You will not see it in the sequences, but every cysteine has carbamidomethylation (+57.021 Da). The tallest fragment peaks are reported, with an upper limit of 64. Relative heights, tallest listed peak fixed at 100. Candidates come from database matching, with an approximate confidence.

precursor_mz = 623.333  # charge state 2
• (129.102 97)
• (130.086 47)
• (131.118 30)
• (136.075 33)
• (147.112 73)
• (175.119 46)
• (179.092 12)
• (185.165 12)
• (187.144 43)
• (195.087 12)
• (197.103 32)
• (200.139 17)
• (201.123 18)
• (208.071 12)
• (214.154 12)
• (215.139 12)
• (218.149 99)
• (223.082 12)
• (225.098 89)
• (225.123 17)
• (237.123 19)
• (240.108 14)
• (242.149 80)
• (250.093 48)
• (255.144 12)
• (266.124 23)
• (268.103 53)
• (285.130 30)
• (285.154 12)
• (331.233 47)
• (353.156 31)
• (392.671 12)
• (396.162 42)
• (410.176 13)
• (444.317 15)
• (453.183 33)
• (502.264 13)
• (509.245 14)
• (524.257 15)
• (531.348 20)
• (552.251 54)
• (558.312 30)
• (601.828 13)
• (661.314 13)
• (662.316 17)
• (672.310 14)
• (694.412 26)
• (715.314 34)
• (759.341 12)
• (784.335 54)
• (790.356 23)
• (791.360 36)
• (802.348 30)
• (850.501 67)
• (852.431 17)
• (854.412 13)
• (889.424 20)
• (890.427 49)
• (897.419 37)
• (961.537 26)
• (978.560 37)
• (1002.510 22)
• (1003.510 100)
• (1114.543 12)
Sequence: (carb)-SHQGVYSLLAK [almost certain]
Share of listed intensity explained: 55%
Bond coverage: 10 of 10
Protein's organism: Homo sapiens
Observed mass: 1244.651 Da
Order taken from the database: none
Fragment assignments:
y1-H2O: 129.102
y1-NH3: 130.086
immonium Y: 136.075
y1: 147.112
y2-H2O: 200.139
y2-NH3: 201.123
y2: 218.149
a2: 240.108
b2-H2O: 250.093
int. HQ: 266.124
b2: 268.103
int. QGV: 285.154
y3: 331.233
b7-H2O^2: 392.671
b3: 396.162
y4: 444.317
b4: 453.183
a5: 524.257
y5: 531.348
b5: 552.251
y10^2: 558.312
y6: 694.412
b6: 715.314
b7-H2O: 784.335
b7: 802.348
y8: 850.501
b8-H2O: 897.419
y9-NH3: 961.537
y9: 978.560

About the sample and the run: The specimen is from Homo sapiens. The proteins underwent trypsin digestion. The fragments were produced by HCD.